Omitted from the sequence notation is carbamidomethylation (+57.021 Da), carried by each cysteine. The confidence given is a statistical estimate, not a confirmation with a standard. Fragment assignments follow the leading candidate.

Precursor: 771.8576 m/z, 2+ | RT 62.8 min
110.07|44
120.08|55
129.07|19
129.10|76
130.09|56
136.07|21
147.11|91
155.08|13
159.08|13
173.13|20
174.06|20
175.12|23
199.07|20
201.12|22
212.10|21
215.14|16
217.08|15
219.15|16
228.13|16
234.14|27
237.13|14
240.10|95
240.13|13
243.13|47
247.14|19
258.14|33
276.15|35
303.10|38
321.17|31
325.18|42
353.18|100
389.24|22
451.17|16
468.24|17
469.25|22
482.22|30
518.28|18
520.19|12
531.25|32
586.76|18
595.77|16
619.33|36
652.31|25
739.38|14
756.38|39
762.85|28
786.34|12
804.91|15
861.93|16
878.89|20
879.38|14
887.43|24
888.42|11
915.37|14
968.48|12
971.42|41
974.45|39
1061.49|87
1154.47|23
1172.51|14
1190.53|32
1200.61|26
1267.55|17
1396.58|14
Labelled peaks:
147.11  y1 +K
276.15  y2 +E
389.24  y3 +L
518.28  y4 +E
619.33  y5 +T
756.38  y6 +H
887.43  y7 +M
974.45  y8 +S
1061.49  y9 +S
531.25  y9^2
1190.53  y10 +E
595.77  y10^2
652.31  y11^2 +L
240.10  b2 +[Gln->pyro-Glu]-QQ
353.18  b3 +L
482.22  b4 +E
1154.47  b10
1267.55  b11 +L
129.10  y1-H2O
130.09  y1-NH3
258.14  y2-H2O
586.76  y10-H2O^2
212.10  a2
325.18  a3
762.85  prec-H2O^2
199.07  int ES-H2O
215.14  int LE-CO
217.08  int ES
243.13  int LE
110.07  immonium H
Candidates:
1. [Gln->pyro-Glu]-QQLESSMHTELEK, confident, 99%
PTMs: cyclisation to pyroglutamate on the N-terminus | Molecular formula: C64H103N17O25S | Error: -1.6 ppm | Bond coverage: 11 of 12 | Source protein: UTP--glucose-1-phosphate uridylyltransferase (UGP2, A0A671TYX6) | Protein positions: 40-52 | Species: Sparus aurata | Measured neutral mass: 1541.701 Da | Order taken from the database: Q1-Q2

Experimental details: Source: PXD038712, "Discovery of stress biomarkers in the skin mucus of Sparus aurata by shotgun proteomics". This one is from Sparus aurata. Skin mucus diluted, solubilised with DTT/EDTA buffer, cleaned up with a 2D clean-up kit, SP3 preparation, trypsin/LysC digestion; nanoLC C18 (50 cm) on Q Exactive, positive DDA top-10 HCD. Sample details: material: skin mucus; treatment: hypoxia. Protein digestion was performed with trypsin. Spectra from Q Exactive.